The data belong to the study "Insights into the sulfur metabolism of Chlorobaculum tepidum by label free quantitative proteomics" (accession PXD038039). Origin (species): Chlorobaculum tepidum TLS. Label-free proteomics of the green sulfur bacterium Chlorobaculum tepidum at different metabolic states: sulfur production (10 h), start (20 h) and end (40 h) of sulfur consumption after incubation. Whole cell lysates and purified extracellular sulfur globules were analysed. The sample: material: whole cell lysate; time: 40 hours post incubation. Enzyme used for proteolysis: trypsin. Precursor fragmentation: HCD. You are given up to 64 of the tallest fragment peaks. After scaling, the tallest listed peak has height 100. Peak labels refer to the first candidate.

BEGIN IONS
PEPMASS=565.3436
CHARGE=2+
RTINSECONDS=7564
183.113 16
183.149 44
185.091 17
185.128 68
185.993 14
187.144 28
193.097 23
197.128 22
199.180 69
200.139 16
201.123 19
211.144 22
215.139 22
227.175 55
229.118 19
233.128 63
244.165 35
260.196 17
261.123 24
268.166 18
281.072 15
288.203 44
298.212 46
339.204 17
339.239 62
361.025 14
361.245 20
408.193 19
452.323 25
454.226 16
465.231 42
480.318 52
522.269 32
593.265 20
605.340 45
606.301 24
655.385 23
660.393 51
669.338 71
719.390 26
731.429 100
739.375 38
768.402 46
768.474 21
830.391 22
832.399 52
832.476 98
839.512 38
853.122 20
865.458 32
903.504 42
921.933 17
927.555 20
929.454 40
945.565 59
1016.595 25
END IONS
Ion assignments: 606.301: y6; 719.390: y7; 832.476: y8; 903.504: y9; 1016.595: y10; 227.175: b2; 298.212: b3; 655.385: y7-CH4SO; 768.474: y8-CH4SO; 839.512: y9-CH4SO; 199.180: a2
Peptide: LIALLAGM(ox)GVR (99%)
PTMs: oxidation on M8
Calculated mass: 1128.6689 Da
Bond coverage: 5 of 10
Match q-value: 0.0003
Protein: GTP 3',8-cyclase (moaA, P59038)
Protein positions: 57-67
Taxon: Chlorobaculum tepidum
Measured neutral mass: 1128.673 Da